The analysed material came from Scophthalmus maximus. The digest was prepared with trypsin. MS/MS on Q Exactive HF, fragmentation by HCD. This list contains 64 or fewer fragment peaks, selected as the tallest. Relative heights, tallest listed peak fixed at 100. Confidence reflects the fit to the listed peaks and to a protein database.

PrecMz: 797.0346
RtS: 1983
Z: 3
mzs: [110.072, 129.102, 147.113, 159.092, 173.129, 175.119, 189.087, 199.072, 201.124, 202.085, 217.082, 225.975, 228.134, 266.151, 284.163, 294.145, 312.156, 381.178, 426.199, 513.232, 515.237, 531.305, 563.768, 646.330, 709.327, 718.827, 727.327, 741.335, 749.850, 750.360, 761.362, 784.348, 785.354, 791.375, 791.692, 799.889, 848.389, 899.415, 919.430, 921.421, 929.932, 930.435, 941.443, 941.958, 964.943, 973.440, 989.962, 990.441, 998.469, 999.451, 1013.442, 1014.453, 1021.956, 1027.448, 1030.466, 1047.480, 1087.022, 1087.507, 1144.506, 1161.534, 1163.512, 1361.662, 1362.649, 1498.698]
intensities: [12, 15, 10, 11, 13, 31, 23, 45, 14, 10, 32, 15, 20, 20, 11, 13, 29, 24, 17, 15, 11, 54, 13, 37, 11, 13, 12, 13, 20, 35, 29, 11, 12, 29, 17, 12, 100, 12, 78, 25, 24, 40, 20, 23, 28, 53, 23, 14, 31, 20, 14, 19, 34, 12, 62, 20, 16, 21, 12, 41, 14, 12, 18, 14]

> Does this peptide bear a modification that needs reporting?
Yes. To report: oxidation on M7.

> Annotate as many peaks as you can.
  110.072 immonium H
  159.092 immonium W
  173.129 int(SL-CO)
  175.119 y(1)
  189.087 a(2)
  199.072 b(2)-H2O
  201.124 int(SL)
  217.082 b(2)
  228.134 int(LN)
  266.151 y(4)++
  312.156 b(3)-H2O
  381.178 y(6)++
  426.199 b(4)-H2O
  513.232 b(5)-H2O
  515.237 y(9)-H2O++
  531.305 y(4)
  646.330 y(5)
  727.327 b(13)-NH3++
  741.335 y(13)-NH3++
  749.850 y(13)++
  761.362 y(6)
  848.389 y(7)
  919.430 y(8)
  921.421 y(16)-NH3++
  929.932 y(16)++
  930.435 y(16)++ M+1
  941.443 y(17)-CH4SO++
  964.943 y(17)-NH3++
  973.440 y(17)++
  998.469 y(18)-CH4SO++
  1021.956 y(18)-NH3++
  1030.466 y(18)++
  1047.480 y(9)
  1087.022 y(19)++
  1144.506 y(10)-NH3
  1161.534 y(10)
  1361.662 y(12)
  1498.698 y(13)

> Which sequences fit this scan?
ESLNSNM[Oxidation]VHSINQASDDWGIR (firm)

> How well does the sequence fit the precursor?
The calculated value is m/z 797.0328, and the resulting error is +2.3 ppm.

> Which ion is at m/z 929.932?
The ion y(16)++ accounts for m/z 929.932: the last 16 residues (NMVHSINQASDDWGIR), charge 2+.